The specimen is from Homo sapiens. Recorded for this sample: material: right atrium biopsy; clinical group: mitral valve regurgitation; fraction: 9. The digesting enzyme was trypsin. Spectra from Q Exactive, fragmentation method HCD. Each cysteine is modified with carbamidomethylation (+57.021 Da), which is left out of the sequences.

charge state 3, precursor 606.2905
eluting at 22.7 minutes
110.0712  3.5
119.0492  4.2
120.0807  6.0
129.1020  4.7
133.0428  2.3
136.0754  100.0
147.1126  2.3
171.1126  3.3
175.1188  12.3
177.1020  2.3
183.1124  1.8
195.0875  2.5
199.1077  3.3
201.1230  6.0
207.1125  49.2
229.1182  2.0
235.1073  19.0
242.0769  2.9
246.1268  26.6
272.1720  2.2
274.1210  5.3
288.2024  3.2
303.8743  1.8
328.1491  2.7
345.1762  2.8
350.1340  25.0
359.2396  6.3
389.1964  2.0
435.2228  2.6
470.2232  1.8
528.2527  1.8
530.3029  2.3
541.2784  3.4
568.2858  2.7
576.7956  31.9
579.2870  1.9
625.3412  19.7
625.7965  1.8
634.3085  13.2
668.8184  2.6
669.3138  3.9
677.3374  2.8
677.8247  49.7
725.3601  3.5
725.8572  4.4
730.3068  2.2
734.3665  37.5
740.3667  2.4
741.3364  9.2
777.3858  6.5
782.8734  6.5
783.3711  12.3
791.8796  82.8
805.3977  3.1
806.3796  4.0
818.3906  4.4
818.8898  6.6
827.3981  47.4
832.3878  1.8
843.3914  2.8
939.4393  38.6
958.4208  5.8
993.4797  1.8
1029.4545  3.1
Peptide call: YADLSDAANRN[Deamidated]HEALR (high)
PTMs: deamidation on N11; Molecular formula: C75H117N25O28; Monoisotopic mass: 1815.8500 Da; Error: -0.2 ppm; Share of listed intensity explained: 77%; Source protein: Peripherin (PRPH, P41219); Organism: Homo sapiens; Observed mass: 1815.850 Da; Order not fixed by the main ion series: A8-R10, H12-E13
Peak identities:
- H immonium, 110.0712
- Y immonium, 136.0754
- y1, 175.1188
- int. LS-H2O, 183.1124
- int. LS, 201.1230
- a2, 207.1125
- int. DL, 229.1182
- b2, 235.1073
- y2, 288.2024
- b3, 350.1340
- y3, 359.2396
- y14+++, 528.2527
- y9++, 541.2784
- y10-NH3++, 568.2858
- y10++, 576.7956
- y5, 625.3412
- y11-NH3++, 625.7965
- y11++, 634.3085
- y12-H2O++, 668.8184
- y12-NH3++, 669.3138
- y12++, 677.8247
- y13-H2O++, 725.3601
- y13-NH3++, 725.8572
- y13++, 734.3665
- y6, 740.3667
- y14-H2O++, 782.8734
- y14-NH3++, 783.3711
- y14++, 791.8796
- y15-H2O++, 818.3906
- y15-NH3++, 818.8898
- y15++, 827.3981
- y8-NH3, 993.4797